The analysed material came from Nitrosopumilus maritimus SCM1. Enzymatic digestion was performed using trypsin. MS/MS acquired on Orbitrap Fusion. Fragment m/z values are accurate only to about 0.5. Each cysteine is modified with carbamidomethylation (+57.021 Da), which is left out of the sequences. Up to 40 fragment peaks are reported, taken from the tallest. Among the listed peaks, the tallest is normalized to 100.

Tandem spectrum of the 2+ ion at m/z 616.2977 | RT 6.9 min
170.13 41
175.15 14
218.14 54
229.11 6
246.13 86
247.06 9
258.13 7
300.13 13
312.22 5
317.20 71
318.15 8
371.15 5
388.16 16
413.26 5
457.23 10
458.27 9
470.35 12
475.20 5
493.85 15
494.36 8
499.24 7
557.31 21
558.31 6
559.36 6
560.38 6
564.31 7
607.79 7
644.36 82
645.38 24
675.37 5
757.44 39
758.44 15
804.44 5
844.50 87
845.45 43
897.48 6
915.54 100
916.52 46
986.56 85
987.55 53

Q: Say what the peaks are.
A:
y1 +R: 175.15
y2 +H: 312.22
y3 +T: 413.26
y4 +G: 470.35
y5 +S: 557.31
y6 +S: 644.36
y7 +I: 757.44
y8 +S: 844.50
y9 +A: 915.54
y10 +A: 986.56
y10^2: 493.85
b2 +NM: 246.13
b3 +A: 317.20
b4 +A: 388.16
b5 +S: 475.20
b7 +IS: 675.37
y9-H2O: 897.48
b2-NH3: 229.11
b3-NH3: 300.13
b4-NH3: 371.15
b5-H2O: 457.23
a2: 218.14
y5+i: 558.31
y6+i: 645.38
y7+i: 758.44
y8+i: 845.45
y9+i: 916.52
y10+i: 987.55

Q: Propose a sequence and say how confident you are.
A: NMAASISSGTHR (99%)

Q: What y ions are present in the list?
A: y1, y2, y3, y4, y5, y6, y7, y8, y9 and y10.

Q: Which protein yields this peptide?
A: Flavin prenyltransferase UbiX (ubiX, A9A5F6), residues 65 to 76.

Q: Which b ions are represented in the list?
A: b2, b3, b4, b5 and b7.

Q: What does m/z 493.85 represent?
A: The peak at m/z 493.85 belongs to y10^2, i.e. the last 10 residues (AASISSGTHR), charge 2+.